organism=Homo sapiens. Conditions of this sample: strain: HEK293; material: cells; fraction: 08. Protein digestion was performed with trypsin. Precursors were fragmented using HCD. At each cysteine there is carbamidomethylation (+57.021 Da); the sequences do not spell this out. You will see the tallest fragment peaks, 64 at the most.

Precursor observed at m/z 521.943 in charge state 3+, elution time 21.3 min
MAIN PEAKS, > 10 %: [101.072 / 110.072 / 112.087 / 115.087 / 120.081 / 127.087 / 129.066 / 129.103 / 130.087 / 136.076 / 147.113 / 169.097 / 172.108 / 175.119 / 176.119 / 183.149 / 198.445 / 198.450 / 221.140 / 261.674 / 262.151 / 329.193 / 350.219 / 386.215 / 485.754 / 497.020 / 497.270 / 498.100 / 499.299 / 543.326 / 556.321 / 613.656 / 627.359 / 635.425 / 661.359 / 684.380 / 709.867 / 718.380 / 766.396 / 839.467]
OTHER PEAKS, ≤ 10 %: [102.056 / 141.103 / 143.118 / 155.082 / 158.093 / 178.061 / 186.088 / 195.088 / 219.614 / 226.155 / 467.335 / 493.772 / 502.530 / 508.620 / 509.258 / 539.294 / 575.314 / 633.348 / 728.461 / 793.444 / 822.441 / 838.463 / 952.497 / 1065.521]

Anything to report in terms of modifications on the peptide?
No reportable modification.

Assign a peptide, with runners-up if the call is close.
1. GANGGRVPGNGAGLGPGR (secure, 99%)

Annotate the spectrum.
mz,ion
386.215,y4
556.321,y6
175.119,y1
661.359,y15++
101.072,a2
718.380,y16++
129.066,b2
112.087,immonium R-NH3
709.867,y16-NH3++
627.359,y7
329.193,y3
499.299,y5
684.380,y8
766.396,b9
952.497,y11
1065.521,b13
539.294,y6-NH3
158.093,y1-NH3
186.088,internal GAG

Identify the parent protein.
Serum response factor (SRF, P11831), residues 38 to 55.

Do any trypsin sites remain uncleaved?
The peptide has 1, after R6.